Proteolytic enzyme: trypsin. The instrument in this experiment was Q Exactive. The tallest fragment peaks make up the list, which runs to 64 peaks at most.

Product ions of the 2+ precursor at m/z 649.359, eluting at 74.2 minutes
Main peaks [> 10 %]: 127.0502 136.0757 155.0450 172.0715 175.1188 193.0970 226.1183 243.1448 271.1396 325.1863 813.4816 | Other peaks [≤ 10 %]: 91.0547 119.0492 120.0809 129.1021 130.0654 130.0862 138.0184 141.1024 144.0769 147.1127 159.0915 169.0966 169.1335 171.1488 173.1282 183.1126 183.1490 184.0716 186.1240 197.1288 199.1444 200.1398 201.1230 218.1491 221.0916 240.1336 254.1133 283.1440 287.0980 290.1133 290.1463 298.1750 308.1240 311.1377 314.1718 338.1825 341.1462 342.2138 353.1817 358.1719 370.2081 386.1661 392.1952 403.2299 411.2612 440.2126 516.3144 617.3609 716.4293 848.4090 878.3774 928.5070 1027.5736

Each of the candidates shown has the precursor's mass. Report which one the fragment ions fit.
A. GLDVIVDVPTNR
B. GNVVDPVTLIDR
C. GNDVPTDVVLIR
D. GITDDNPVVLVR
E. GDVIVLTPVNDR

B. In terms of matched b and y ions, the counts are 1 for A, 12 for B, 4 for C, 1 for D and 2 for E.

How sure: near certain
Annotated peaks: 172.0715: b2, 271.1396: b3, 813.4816: y7, 155.0450: b2-NH3, 175.1188: y1, 243.1448: a3, 173.1282: internal VT-CO, 617.3609: y5, 928.5070: y8, 171.1488: internal VV-CO, 169.1335: internal PV-CO, 290.1463: y2, 403.2299: y3, 201.1230: internal VT, 183.1126: internal VT-H2O, 314.1718: internal VVD, 1027.5736: y9, 197.1288: internal PV, 298.1750: internal PVT, 254.1133: b3-NH3, 516.3144: y4, 716.4293: y6, 411.2612: internal PVTL, 342.2138: a4, 199.1444: internal VV, 370.2081: b4, 353.1817: b4-NH3, 144.0769: a2